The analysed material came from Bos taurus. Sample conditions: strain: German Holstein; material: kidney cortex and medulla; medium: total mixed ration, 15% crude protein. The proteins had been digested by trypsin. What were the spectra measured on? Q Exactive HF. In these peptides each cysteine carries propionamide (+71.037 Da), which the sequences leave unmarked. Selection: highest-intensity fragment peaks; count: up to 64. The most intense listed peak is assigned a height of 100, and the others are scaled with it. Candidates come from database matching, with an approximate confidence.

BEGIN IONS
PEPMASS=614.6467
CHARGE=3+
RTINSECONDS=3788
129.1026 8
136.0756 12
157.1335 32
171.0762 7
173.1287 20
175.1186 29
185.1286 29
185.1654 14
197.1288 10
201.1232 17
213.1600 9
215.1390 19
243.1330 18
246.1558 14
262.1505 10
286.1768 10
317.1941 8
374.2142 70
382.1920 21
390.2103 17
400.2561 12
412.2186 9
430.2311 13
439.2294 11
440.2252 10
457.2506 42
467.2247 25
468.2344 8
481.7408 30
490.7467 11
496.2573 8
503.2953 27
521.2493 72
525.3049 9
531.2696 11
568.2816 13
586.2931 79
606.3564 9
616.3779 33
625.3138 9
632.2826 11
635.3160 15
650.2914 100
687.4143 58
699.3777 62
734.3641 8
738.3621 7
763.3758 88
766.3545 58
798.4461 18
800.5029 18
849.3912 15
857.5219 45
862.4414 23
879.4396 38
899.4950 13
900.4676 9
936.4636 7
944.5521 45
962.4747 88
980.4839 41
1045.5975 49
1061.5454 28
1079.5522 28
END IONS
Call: LDTHPAMITVLEM[+15.9949]GAAR
Certainty: near certain, 99%
Alternatives: nothing close
PTMs: oxidation on M13
Formula: C78H132N22O25S2
Theoretical neutral mass: 1840.9175 Da
Error: +0.4 ppm
Matched intensity: 67%
Bonds covered: 12 of 16
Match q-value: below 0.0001
From protein: Heat shock protein 75 kDa, mitochondrial (TRAP1, Q2TBI4)
Location: 602-618
What each peak is: y6 (650.2914), y7 (763.3758), b9-H2O (962.4747), y6-CH4SO (586.2931), y5 (521.2493), y4 (374.2142), y7-CH4SO (699.3777), b7 (766.3545), y5-CH4SO (457.2506), b9 (980.4839), b8 (879.4396), b9-H2O^2 (481.7408), y1 (175.1186), b10 (1079.5522), b10-H2O (1061.5454), b4 (467.2247), y8 (862.4414), y7^2 (382.1920), internal-IT (215.1390), y8-CH4SO (798.4461), internal-LE (243.1330), a2 (201.1232), b6 (635.3160), internal-VL-CO (185.1654), y2 (246.1558), y9-CH4SO (899.4950), a4 (439.2294), y6-H2O (632.2826), b9^2 (490.7467), internal-IT-H2O (197.1288), b8^2 (440.2252), internal-VL (213.1600), y3 (317.1941), a7 (738.3621)
Looks chimeric with: ALTSGLALLQSR (2+, m/z 615.36): b2 (185.1286), y2 (262.1505), b3 (286.1768), y3 (390.2103), b5 (430.2311), y4 (503.2953), y5 (616.3779), y6 (687.4143), y7 (800.5029), y8 (857.5219), y9 (944.5521), y10 (1045.5975)